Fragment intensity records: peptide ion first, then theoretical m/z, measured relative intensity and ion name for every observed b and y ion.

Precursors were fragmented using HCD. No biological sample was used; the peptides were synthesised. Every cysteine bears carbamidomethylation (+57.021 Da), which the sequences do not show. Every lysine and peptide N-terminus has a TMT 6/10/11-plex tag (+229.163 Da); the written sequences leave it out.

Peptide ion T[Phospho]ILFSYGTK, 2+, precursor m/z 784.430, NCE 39
534.345 = 999 <y3>
376.276 = 889 <y1>
784.440 = 869 <y5>
411.184 = 649 <b1>
931.509 = 509 <y6>
697.408 = 500 <y4>
477.323 = 380 <y2>
1044.593 = 310 <y7>
1157.677 = 190 <y8>
637.352 = 110 <b3>
524.268 = 90 <b2>

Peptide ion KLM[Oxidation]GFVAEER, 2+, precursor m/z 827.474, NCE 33
304.162 = 999 <y2>
175.119 = 829 <y1>
587.428 = 470 <b1>
700.512 = 170 <b2>
807.400 = 160 <y7>
1350.786 = 120 <b8>
740.418 = 110 <b9 2+>
504.241 = 90 <y4>
675.896 = 80 <b8 2+>
1067.519 = 80 <y9>
1479.828 = 80 <b9>
611.375 = 60 <b7 2+>
575.857 = 50 <b6 2+>
526.322 = 40 <b5 2+>
603.310 = 40 <y5>
750.378 = 40 <y6>
433.204 = 30 <y3>
954.435 = 30 <y8>
1221.743 = 30 <b7>

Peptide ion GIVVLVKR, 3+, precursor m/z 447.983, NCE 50
400.276 = 999 <b2>
499.344 = 829 <b3>
287.192 = 579 <b1>
175.119 = 539 <y1>
598.413 = 340 <b4>
711.497 = 80 <b5>
316.226 = 60 <y3 2+>
744.529 = 30 <y4>
843.598 = 30 <y5>
532.377 = 20 <y2>
631.445 = 20 <y3>
942.666 = 20 <y6>
422.303 = 10 <y5 2+>

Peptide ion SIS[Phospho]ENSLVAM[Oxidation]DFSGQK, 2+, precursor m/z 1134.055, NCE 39
376.276 = 999 <y1>
795.456 = 949 <y5>
317.202 = 939 <b1>
561.356 = 699 <y3>
648.388 = 500 <y4>
430.286 = 480 <b2>
910.483 = 320 <y6>
504.334 = 230 <y2>

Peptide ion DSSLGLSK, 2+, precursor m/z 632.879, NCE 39
345.197 = 999 <b1>
632.345 = 829 <b4>
463.308 = 669 <y2>
519.261 = 639 <b3>
689.367 = 619 <b5>
376.276 = 569 <y1>
920.561 = 380 <y7>
432.229 = 360 <b2>
802.451 = 330 <b6>
576.392 = 210 <y3>
746.497 = 210 <y5>
833.529 = 170 <y6>
889.483 = 160 <b7>

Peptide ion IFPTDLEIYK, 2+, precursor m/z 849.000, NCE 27
490.323 = 999 <b2>
343.254 = 859 <b1>
1207.677 = 799 <y8>
803.450 = 639 <b5>
894.550 = 619 <y5>
1354.746 = 460 <y9>
376.276 = 280 <y1>
677.876 = 270 <y9 2+>
539.339 = 250 <y2>
652.423 = 210 <y3>
1045.577 = 130 <b7>
1158.661 = 100 <b8>
1321.724 = 90 <b9>
604.342 = 70 <y8 2+>
781.466 = 70 <y4>

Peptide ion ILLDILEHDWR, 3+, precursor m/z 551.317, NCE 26
646.377 = 999 <b9 2+>
684.449 = 919 <b4>
361.198 = 809 <y2>
797.533 = 569 <b5>
742.327 = 480 <y5>
484.751 = 440 <y7 2+>
613.284 = 430 <y4>
307.146 = 260 <y4 2+>
428.209 = 220 <y6 2+>
855.411 = 200 <y6>
1039.660 = 170 <b7>
476.225 = 160 <y3>
910.617 = 160 <b6>
371.667 = 140 <y5 2+>
588.863 = 90 <b8 2+>
569.422 = 80 <b3>
456.338 = 70 <b2>
175.119 = 30 <y1>
343.254 = 30 <b1>
1083.522 = 30 <y8>
655.349 = 20 <y10 2+>
739.416 = 20 <b10 2+>
968.495 = 20 <y7>

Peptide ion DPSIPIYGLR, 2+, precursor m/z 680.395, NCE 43
345.197 = 999 <b1>
1015.594 = 789 <y9>
642.366 = 490 <b4>
175.119 = 450 <y1>
529.282 = 380 <b3>
718.425 = 210 <y6>
508.288 = 80 <y4>
852.503 = 70 <b6>
739.419 = 50 <b5>
442.250 = 40 <b2>
288.203 = 30 <y2>
831.509 = 30 <y7>
918.541 = 30 <y8>
621.372 = 20 <y5>
1072.588 = 20 <b8>

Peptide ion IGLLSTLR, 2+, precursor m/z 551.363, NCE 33
175.119 = 999 <y1>
343.254 = 390 <b1>
759.472 = 370 <y7>
513.360 = 250 <b3>
626.444 = 250 <b4>
814.524 = 250 <b6>
927.608 = 160 <b7>
713.476 = 140 <b5>
400.276 = 90 <b2>
589.367 = 90 <y5>
288.203 = 80 <y2>
476.283 = 70 <y4>
702.451 = 40 <y6>
389.251 = 30 <y3>

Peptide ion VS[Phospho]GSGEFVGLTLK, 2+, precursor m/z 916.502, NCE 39
376.276 = 999 <y1>
329.239 = 609 <b1>
760.513 = 599 <y5>
590.407 = 490 <y3>
489.360 = 390 <y2>
859.581 = 210 <y6>
1006.650 = 150 <y7>
703.492 = 130 <y4>
496.237 = 90 <b2>
1336.767 = 90 <y11>
826.355 = 70 <b6>
973.423 = 60 <b7>
1192.714 = 60 <y9>
553.258 = 30 <b3>
1072.491 = 30 <b8>
1135.692 = 30 <y8>
1279.746 = 30 <y10>
640.290 = 20 <b4>
697.312 = 20 <b5>
668.887 = 10 <y11 2+>
1129.513 = 10 <b9>

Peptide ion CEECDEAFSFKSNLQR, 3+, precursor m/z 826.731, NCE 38
175.119 = 999 <y1>
923.344 = 719 <b5>
390.201 = 440 <b1>
778.425 = 400 <y11 2+>
519.243 = 360 <b2>
1052.386 = 360 <b6>
648.286 = 320 <b3>
1123.423 = 320 <b7>
617.337 = 280 <y5>
678.385 = 200 <y9 2+>
1152.537 = 200 <b15 2+>
713.904 = 160 <y10 2+>
808.317 = 160 <b4>
1031.966 = 160 <b13 2+>
1208.695 = 160 <y8>
303.178 = 120 <y2>
416.262 = 120 <y3>
604.851 = 120 <y8 2+>
931.429 = 120 <b11 2+>
974.594 = 120 <y6>
561.335 = 80 <y7 2+>

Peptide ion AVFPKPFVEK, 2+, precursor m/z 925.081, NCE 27
547.344 = 999 <b3>
400.276 = 799 <b2>
651.913 = 789 <y7 2+>
725.447 = 609 <y8 2+>
1302.819 = 579 <y7>
848.508 = 559 <y5>
376.276 = 390 <y1>
774.981 = 330 <y9 2+>
1001.655 = 330 <b5>
301.207 = 310 <b1>
1449.887 = 260 <y8>
737.447 = 170 <b9 2+>
505.318 = 160 <y2>
672.926 = 90 <b8 2+>
1473.887 = 80 <b9>
604.387 = 70 <y3>
1548.955 = 50 <y9>
623.392 = 40 <b7 2+>
1205.766 = 40 <y6>
1344.844 = 40 <b8>
501.331 = 30 <b5 2+>
603.387 = 20 <y6 2+>

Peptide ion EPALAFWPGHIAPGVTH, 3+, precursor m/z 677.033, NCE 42
156.077 = 999 <y1>
711.424 = 939 <b5>
640.387 = 709 <b4>
359.213 = 629 <b1>
510.267 = 490 <y5>
858.492 = 490 <b6>
257.124 = 470 <y2>
527.303 = 450 <b3>
581.304 = 160 <y6>
1044.572 = 110 <b7>
456.266 = 70 <b2>
413.214 = 60 <y4>
356.193 = 50 <y3>
1198.646 = 50 <b9>
668.356 = 40 <b10 2+>
493.264 = 30 <y10 2+>
694.388 = 30 <y7>
985.521 = 30 <y10>
416.227 = 20 <y8 2+>
444.738 = 10 <y9 2+>
724.898 = 10 <b11 2+>
760.417 = 10 <b12 2+>
888.469 = 10 <y9>

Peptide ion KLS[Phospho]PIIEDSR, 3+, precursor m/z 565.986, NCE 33
262.151 = 999 <y2>
539.327 = 699 <b5 2+>
829.441 = 350 <y7>
717.904 = 290 <b8 2+>
175.119 = 70 <y1>
434.259 = 70 <b3 2+>
294.218 = 60 <b1 2+>
350.760 = 50 <b2 2+>
619.305 = 40 <y5>
660.391 = 40 <b7 2+>
595.869 = 30 <b6 2+>
377.178 = 20 <y3>
506.221 = 10 <y4>
587.428 = 10 <b1>
761.420 = 10 <b9 2+>